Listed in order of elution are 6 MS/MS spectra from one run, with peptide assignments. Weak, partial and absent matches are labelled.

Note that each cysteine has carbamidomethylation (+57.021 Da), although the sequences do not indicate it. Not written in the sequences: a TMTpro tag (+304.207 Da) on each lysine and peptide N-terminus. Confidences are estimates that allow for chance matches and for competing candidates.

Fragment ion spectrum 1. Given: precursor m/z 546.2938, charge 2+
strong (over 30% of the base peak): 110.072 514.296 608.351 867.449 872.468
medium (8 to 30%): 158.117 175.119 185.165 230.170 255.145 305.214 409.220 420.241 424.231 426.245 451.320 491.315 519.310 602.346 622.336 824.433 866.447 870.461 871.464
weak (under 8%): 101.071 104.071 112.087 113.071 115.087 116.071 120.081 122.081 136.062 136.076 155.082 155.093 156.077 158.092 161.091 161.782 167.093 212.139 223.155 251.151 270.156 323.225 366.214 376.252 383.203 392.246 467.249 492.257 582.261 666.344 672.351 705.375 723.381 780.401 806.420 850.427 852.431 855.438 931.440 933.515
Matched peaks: imm R-NH3 112.087, y1-NH3 158.092, y1 175.119, y2-NH3 255.145, whole tag 305.214, a1 392.246, y4-NH3 409.220, b1 420.241, y4 426.245, a2 491.315, parent-CH4SO++ 514.296, b2 519.310, b3-CH4SO 602.346, y6-CH4SO 608.351, b3 666.344, y6 672.351
First choice: DVM[+15.9949]PGPR
Conf.: 0.45
Other possibilities: anything else [0.55]

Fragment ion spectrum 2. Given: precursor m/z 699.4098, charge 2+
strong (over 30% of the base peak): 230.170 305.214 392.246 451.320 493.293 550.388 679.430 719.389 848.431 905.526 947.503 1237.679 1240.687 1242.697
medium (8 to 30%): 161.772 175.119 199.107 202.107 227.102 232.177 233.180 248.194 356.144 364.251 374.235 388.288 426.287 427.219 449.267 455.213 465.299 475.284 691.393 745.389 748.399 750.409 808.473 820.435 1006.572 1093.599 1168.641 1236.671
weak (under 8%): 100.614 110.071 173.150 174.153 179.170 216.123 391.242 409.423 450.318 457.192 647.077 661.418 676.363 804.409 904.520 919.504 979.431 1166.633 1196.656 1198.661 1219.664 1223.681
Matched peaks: nothing assigned
First choice: none found

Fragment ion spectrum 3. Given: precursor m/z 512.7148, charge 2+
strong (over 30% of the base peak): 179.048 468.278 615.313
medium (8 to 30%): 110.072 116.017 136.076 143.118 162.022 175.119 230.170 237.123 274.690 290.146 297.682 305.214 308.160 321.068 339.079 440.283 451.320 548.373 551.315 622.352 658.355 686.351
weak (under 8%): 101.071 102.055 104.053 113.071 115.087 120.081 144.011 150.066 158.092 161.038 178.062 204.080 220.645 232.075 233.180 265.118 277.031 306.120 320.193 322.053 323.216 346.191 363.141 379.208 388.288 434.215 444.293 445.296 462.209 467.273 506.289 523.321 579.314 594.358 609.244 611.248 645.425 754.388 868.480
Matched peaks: nothing assigned
First choice: no reliable match

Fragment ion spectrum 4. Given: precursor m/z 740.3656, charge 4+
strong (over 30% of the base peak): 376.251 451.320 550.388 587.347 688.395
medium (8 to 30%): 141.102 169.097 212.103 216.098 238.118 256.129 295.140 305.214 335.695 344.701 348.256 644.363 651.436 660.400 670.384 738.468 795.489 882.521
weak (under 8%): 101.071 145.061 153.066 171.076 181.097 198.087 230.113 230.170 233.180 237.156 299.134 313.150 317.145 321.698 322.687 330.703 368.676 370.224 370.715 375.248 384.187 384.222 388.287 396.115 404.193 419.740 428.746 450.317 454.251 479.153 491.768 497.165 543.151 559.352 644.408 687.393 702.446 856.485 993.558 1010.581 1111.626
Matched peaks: nothing assigned
First choice: no confident match

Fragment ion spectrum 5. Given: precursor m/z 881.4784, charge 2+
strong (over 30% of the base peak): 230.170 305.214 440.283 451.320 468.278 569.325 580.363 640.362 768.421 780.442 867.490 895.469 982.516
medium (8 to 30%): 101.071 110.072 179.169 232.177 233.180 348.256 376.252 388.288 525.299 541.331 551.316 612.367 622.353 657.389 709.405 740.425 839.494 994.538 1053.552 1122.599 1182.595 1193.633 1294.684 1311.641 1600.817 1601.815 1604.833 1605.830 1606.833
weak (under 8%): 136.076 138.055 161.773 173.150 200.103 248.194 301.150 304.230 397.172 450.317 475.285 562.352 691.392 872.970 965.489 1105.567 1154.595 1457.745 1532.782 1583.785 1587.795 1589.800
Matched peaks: imm Q 101.071, imm Y 136.076, AQ internal 200.103, TAQ internal 301.150, whole tag 305.214, a1 440.283, y1 451.320, b1 468.278, a2 541.331, b2-H2O 551.316, y2-H2O 562.352, b2 569.325, y2 580.363, a3 612.367, b3-H2O 622.353, b3 640.362, y3-H2O 691.392, y3 709.405, a4 740.425, b4 768.421, y4 780.442, a5 839.494, b5 867.490, parent-NH3++ 872.970, y5 895.469, b6-NH3 965.489, b6 982.516, y6 994.538, b7 1053.552, y7-NH3 1105.567, y7 1122.599, a8 1154.595, b8 1182.595, y8 1193.633, y9 1294.684, b9 1311.641
First choice: YTAQVDAEEK
Conf.: 0.99
Other possibilities: n/a
Chemical formula: C65[13C]14H126N14[15N]4O26; Bonds covered: 9 of 9; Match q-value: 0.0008; Taxon: Homo sapiens; Order not fixed by the main ion series: none

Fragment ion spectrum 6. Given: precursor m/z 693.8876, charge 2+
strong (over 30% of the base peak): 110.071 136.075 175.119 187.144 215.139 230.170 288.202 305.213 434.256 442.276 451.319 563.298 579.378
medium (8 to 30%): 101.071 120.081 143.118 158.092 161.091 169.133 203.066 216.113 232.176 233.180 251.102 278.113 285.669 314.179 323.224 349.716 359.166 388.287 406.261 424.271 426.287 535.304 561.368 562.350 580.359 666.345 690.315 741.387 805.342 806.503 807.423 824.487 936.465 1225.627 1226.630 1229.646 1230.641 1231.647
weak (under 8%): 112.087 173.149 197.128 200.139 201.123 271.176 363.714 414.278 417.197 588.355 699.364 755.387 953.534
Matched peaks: nothing assigned
First choice: none found

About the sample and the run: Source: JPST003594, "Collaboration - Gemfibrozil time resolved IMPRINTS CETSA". The sample comes from Homo sapiens. The sample: strain: PC3; fraction: 5. Protease: trypsin. Fragment spectra were generated by HCD and measured on Q Exactive.